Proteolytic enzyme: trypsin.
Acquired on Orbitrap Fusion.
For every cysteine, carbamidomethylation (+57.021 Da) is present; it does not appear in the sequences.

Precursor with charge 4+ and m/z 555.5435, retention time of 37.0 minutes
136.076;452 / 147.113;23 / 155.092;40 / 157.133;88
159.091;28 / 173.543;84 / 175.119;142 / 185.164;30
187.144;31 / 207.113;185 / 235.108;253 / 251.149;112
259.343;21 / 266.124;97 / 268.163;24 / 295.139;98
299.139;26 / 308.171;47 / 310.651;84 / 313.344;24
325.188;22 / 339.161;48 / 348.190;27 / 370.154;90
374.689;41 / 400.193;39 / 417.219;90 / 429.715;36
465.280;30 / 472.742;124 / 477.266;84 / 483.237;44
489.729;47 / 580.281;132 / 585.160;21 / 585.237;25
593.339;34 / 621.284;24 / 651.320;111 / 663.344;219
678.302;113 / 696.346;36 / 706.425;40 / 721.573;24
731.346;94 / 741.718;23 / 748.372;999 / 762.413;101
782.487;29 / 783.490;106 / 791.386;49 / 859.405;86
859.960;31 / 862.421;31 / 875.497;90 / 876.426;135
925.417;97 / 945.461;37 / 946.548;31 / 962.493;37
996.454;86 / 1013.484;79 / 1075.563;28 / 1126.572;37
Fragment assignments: 748.372 = y6, 136.076 = immonium Y, 175.119 = y1, 876.426 = y7, 580.281 = y4, 678.302 = b7-NH3, 251.149 = internal LH, 651.320 = y5, 266.124 = internal HQ, 731.346 = y6-NH3, 370.154 = b4-H2O, 417.219 = y3, 859.405 = y7-NH3, 996.454 = y8-NH3, 310.651 = b6-H2O²⁺, 1013.484 = y8, 791.386 = b8-NH3, 339.161 = b7-H2O²⁺, 308.171 = internal LHG, 483.237 = b5-H2O, 374.689 = y6²⁺, 400.193 = y3-NH3, 962.493 = b10-H2O, 1126.572 = y9, 862.421 = b9-NH3, 859.960 = y15²⁺, 465.280 = internal TLLH, 1075.563 = b11-H2O, 621.284 = b6-NH3
Best match: QGAMLHGLATLLHQPAYNQR, very likely, 90%
Modifications: none; Elemental formula: C97H155N31O27S; Bond coverage: 9 of 19; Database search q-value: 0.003; Precursor neutral mass: 2218.145 Da
Probably mixed in: YALVWGSSVK (2+, m/z 555.30): 147.113 = y1, 235.108 = b2, 348.190 = b3, 477.266 = y5, 663.344 = y6, 762.413 = y7, 875.497 = y8